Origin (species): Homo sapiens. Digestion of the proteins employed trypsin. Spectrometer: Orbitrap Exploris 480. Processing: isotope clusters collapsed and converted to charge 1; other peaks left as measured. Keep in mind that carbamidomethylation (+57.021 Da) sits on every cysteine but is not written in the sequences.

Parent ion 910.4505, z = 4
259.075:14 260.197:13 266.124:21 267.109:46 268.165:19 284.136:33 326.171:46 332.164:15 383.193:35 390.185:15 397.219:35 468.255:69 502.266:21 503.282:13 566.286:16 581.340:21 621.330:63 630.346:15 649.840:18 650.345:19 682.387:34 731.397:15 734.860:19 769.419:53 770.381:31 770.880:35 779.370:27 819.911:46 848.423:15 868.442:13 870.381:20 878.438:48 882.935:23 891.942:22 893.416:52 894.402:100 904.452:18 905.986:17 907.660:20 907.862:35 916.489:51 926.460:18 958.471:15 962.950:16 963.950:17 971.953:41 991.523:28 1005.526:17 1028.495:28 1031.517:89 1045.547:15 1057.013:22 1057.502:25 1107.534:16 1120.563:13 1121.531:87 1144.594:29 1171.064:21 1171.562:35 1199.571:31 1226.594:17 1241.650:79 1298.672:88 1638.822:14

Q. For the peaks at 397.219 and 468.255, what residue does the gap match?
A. A residue mass of 71.037, that of alanine (A), matches the observed gap of 71.036.

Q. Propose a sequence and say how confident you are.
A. M[Oxidation]AINHTGEKEVLEAVGSCLGEVGPIDFSTIAIQH
Confidence in the match: strong, 85%
Next best: MAINH[Oxidation]TGEKEVLEAVGSCLGEVGPIDFSTIAIQH [very weak, 10%]
Positional isomers that this scan does not fully resolve.

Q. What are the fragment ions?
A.
ion	m/z
y2-H2O	266.124
y2-NH3	267.109
b3-CH4SO	268.165
y2	284.136
internal-PID	326.171
b3	332.164
internal-EVGP	383.193
y3	397.219
y4	468.255
y5	581.340
y11 2+	621.330
y12 2+	649.840
y12 2+ M+1	650.345
y6	682.387
b13 2+	734.860
y7	769.419
b14 2+	770.381
b14 2+ M+1	770.880
b15 2+	819.911
b16 2+	848.423
b8	870.381
b17-H2O 2+	882.935
b17 2+	891.942
y8	916.489
b18-H2O 2+	962.950
b18 2+	971.953
b19 2+	1028.495
y9	1031.517
b20 2+	1057.013
b21 2+	1121.531
y10	1144.594
b22 2+	1171.064
b22 2+ M+1	1171.562
b23 2+	1199.571
b11	1226.594
y11	1241.650
y12	1298.672
b15	1638.822